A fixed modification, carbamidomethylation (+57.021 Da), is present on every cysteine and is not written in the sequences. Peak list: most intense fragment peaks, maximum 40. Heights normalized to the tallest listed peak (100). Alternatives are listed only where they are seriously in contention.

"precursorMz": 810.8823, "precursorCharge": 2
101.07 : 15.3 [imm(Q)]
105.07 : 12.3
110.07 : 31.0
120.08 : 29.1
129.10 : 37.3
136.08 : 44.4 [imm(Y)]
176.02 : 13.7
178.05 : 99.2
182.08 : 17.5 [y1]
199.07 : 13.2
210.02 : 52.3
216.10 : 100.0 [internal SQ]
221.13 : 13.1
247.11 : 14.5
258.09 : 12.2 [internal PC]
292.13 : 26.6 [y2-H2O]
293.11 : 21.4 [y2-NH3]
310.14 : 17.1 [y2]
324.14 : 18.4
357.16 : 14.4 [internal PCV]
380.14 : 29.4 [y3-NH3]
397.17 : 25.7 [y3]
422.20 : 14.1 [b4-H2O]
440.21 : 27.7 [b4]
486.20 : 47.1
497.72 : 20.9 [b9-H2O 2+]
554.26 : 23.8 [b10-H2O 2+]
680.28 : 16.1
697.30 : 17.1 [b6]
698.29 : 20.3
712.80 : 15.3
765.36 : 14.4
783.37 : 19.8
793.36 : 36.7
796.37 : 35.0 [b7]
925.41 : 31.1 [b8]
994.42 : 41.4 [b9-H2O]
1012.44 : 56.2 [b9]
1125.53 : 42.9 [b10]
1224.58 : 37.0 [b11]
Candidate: [Gln->pyro-Glu]-QAKEPCVESLVSQY
Probability: 99%
Also possible: n/a
PTMs: cyclisation to pyroglutamate on the N-terminus | Formula: C70H109N17O25S | Mass error: -0.0 ppm | Matched intensity: 57% | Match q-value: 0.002

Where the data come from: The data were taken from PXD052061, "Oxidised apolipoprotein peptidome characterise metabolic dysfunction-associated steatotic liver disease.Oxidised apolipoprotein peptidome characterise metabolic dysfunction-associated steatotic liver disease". Species sampled: Homo sapiens. Recorded for this sample: material: serum. Peptides analyzed as is, no protease digest. MS instrument: Q Exactive.